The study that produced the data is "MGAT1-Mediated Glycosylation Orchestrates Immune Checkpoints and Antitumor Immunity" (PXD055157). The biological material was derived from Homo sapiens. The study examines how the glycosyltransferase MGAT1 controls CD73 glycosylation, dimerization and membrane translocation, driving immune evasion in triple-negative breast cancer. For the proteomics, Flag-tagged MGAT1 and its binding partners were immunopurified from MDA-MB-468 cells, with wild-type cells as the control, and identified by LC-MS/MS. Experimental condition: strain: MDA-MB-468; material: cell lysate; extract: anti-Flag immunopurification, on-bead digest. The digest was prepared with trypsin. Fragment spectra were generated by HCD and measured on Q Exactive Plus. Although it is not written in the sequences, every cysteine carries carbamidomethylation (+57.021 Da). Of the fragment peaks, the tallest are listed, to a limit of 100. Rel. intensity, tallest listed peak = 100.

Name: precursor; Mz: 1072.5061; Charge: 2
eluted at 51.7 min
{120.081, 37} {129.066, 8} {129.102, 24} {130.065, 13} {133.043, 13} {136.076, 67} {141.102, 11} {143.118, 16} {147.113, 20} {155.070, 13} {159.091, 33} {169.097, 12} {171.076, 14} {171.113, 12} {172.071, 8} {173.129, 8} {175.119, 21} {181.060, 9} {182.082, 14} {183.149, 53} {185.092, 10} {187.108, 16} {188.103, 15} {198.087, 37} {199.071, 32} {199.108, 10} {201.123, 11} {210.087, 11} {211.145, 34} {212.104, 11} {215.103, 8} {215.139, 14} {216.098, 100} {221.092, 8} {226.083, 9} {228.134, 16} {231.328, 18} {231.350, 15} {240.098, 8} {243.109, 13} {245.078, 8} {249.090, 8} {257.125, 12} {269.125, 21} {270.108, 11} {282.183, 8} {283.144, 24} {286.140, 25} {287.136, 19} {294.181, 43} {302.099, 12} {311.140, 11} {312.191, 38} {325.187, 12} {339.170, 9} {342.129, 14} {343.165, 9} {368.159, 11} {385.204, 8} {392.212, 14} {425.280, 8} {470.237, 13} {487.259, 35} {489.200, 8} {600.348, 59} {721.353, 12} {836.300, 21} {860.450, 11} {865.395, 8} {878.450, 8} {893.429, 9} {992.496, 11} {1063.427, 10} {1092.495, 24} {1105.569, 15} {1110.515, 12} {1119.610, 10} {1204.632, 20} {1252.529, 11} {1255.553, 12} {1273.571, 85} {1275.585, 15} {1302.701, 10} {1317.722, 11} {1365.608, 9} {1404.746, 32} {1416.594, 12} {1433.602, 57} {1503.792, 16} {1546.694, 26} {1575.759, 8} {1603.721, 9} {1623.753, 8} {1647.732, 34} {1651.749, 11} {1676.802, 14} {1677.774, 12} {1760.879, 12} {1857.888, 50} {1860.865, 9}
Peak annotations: 216.10: b2 | 1273.57: y12 | 136.08: immonium Y | 1433.60: y13 | 1857.89: y17 | 294.18: internal PLT-18 | 312.19: internal PLT | 198.09: b2-18 | 1647.73: y15 | 199.07: b2-17 | 1546.69: y14 | 836.30: y8 | 269.13: b3-18 | 287.14: b3 | 188.10: a2 | 182.08: y1 | 133.04: immonium C(cam) | 325.19: internal PLN | 1255.55: y12-18 | 270.11: b3-17 | 1063.43: y10 | 425.28: internal PLTL | 282.18: internal APL
ID: NTAPLTLCPLNIGSQGSTDY with a sodium ion in place of a proton (+21.982 Da); the site is not settled
Reliability: weak, 40%
Other possibilities: other (weak, 60%)